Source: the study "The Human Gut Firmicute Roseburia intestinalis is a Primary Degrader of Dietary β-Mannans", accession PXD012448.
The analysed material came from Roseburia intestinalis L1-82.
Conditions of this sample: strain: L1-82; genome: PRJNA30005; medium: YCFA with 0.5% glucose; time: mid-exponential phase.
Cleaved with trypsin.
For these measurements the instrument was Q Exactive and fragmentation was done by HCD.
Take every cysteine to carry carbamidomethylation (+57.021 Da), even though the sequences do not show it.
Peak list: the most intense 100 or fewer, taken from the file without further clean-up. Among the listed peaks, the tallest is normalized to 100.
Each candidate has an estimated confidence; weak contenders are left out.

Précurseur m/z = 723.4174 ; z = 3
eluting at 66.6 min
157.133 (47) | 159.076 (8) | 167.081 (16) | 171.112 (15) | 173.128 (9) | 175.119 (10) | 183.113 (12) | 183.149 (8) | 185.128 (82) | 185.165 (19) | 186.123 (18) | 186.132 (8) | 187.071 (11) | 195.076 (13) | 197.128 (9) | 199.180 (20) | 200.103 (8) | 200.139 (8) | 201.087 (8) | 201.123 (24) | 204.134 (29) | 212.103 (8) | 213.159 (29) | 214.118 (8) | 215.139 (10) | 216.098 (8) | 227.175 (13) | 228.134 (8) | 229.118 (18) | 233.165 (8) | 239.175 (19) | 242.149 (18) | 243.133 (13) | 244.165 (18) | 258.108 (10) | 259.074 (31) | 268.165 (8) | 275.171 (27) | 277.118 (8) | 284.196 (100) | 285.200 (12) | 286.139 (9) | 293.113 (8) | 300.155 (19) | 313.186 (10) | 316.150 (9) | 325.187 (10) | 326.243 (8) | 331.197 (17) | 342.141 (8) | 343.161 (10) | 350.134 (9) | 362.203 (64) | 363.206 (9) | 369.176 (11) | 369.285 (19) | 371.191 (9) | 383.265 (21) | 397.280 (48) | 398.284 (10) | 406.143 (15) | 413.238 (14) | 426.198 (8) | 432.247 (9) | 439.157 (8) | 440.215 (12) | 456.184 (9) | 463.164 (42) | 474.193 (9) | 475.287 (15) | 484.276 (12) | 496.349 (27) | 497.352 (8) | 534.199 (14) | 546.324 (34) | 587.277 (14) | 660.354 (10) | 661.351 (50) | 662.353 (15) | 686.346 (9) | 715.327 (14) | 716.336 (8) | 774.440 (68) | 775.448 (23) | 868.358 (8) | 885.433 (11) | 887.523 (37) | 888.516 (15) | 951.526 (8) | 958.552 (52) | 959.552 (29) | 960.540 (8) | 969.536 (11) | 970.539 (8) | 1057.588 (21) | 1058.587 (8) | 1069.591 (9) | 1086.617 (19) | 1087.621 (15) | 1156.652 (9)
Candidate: LAVLVSGGGTNLQAIIDAISAGK
Confidence: near certain, 99%
Modified residues: none; Elemental formula: C95H166N26O31; Theoretical neutral mass: 2167.2212 Da; Precursor error: +4.2 ppm; Matched intensity: 67%; Cleavages seen: 15 of 22; From protein: Phosphoribosylglycinamide formyltransferase (purN, C7G6J7); Order not fixed by the main ion series: L1-A2, S6-N11, G22-K23
Assigned peaks: 157.133 (a(2)), 159.076 (int GT), 171.112 (int AV), 173.128 (int IS-CO), 183.113 (int IS-H2O), 185.128 (b(2)), 185.165 (int VL-CO), 186.123 (y(2)-H2O), 186.132 (b(2) M+1), 187.071 (int DA), 199.180 (int II-CO), 200.103 (int QA), 200.139 (int NL-CO), 201.123 (int IS), 204.134 (y(2)), 213.159 (int VL), 216.098 (int TN), 227.175 (int II), 228.134 (int NL), 229.118 (int ID), 242.149 (int LQ), 275.171 (y(3)), 284.196 (b(3)), 285.200 (b(3) M+1), 300.155 (int IDA), 313.186 (int LQA), 362.203 (y(4)), 363.206 (y(4) M+1), 369.285 (a(4)), 383.265 (int AVLV), 397.280 (b(4)), 398.284 (b(4) M+1), 413.238 (int AIID), 475.287 (y(5)), 496.349 (b(5)), 497.352 (b(5) M+1), 546.324 (y(6)), 661.351 (y(7)), 662.353 (y(7) M+1), 774.440 (y(8)), 775.448 (y(8) M+1), 887.523 (y(9)), 951.526 (b(11)-H2O), 958.552 (y(10)), 959.552 (y(10) M+1), 969.536 (b(11)), 970.539 (b(11) M+1), 1069.591 (y(11)-NH3), 1086.617 (y(11)), 1087.621 (y(11) M+1)